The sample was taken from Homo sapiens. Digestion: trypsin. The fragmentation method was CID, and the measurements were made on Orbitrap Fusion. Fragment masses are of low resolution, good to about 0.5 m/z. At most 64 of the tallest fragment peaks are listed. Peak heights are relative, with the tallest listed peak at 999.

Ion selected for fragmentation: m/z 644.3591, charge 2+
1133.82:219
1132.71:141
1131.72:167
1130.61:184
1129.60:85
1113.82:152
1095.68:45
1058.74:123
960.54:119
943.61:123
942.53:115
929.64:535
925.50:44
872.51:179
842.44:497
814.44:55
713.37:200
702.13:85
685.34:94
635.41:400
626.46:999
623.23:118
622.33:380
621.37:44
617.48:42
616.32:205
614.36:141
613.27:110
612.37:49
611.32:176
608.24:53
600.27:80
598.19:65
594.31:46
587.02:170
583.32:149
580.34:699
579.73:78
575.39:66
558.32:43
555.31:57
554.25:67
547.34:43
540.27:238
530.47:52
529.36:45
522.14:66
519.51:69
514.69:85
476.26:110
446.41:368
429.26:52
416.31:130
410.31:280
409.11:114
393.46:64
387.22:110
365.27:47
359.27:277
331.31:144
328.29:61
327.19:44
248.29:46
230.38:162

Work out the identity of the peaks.
- 327.19: y2-H2O
- 328.29: y2-NH3
- 331.31: a1
- 359.27: b1
- 416.31: b2
- 429.26: y3-NH3
- 446.41: y3
- 558.32: y4-NH3
- 575.39: y4
- 614.36: b4
- 635.41: precursor-H2O^2+
- 713.37: b5
- 814.44: a6
- 842.44: b6
- 872.51: y7
- 925.50: b7-H2O
- 929.64: y8
- 943.61: b7
- 1095.68: b8-H2O
- 1113.82: b8

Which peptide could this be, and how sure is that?
(+229.16)-EGPTVETK(+42.01)R - 99%

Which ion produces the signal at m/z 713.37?
m/z: 713.37 | Ion: b5 | Description: the first 5 residues (EGPTV), charge 1+